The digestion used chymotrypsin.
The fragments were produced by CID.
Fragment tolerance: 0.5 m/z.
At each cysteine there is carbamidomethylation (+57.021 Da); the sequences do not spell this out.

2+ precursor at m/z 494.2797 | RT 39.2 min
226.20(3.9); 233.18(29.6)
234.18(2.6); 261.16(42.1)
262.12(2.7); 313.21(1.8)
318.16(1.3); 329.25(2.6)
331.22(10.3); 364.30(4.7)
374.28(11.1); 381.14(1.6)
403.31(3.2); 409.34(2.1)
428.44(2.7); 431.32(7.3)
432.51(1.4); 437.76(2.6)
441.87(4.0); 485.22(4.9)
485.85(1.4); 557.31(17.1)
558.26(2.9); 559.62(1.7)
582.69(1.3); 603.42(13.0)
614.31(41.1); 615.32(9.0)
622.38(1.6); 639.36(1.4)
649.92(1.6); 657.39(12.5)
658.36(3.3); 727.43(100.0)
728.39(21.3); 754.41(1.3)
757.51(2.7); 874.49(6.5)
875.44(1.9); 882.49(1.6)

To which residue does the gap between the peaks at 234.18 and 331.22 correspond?
The two peaks differ by 97.04; this matches proline (P), residue mass 97.05.

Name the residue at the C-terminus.
It is serine (S).

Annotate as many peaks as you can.
y2 (234.18), y3 (331.22), y5 (557.31), y6 (614.31), y7 (727.43), y7 2+ (364.30), y8 (874.49), y8 2+ (437.76), b2 (261.16), b3 (374.28), b4 (431.32), b6 (657.39), b7 (754.41), b8 (882.49), b8 2+ (441.87), b6-H2O (639.36), a2 (233.18), a4 (403.31), precursor-H2O 2+ (485.22), b4 isotope (432.51), y5 isotope (558.26), y6 isotope (615.32), b6 isotope (658.36), y7 isotope (728.39), y8 isotope (875.44)

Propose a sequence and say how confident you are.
{"IFLGPEPKS": 0.99}

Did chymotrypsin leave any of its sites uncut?
The enzyme failed to cut after F2 and L3, giving a count of 2.